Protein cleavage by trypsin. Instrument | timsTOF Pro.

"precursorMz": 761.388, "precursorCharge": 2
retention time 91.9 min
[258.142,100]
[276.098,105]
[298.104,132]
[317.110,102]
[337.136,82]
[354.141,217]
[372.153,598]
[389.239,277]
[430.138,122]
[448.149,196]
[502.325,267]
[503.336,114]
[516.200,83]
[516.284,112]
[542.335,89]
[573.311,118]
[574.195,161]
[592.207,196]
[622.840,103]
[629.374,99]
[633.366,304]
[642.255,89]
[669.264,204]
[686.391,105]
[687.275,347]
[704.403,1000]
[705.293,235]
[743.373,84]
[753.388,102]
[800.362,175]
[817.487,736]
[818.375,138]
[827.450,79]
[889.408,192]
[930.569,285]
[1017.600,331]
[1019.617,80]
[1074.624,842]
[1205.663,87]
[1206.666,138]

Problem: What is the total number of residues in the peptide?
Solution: Number of residues: 15.

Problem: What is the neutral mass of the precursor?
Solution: Taking the proton mass 1.00728 off the m/z and then multiplying by 2 gives 1520.761 Da.

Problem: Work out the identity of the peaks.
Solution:
m/z 704.403: y6
m/z 1074.624: y10
m/z 817.487: y7
m/z 687.275: b8-H2O
m/z 1017.600: y9
m/z 633.366: y5
m/z 930.569: y8
m/z 389.239: y3
m/z 502.325: y4
m/z 705.293: b8
m/z 448.149: b5
m/z 592.207: b7
m/z 889.408: b10
m/z 800.362: b9-H2O
m/z 574.195: b7-H2O
m/z 818.375: b9
m/z 430.138: b5-H2O
m/z 686.391: y6-H2O
m/z 622.840: y12-H2O++
m/z 317.110: b4
m/z 258.142: y2-H2O
m/z 1205.663: y11

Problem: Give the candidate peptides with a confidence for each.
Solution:
- SGDGMGSLIAMIIEK	0.99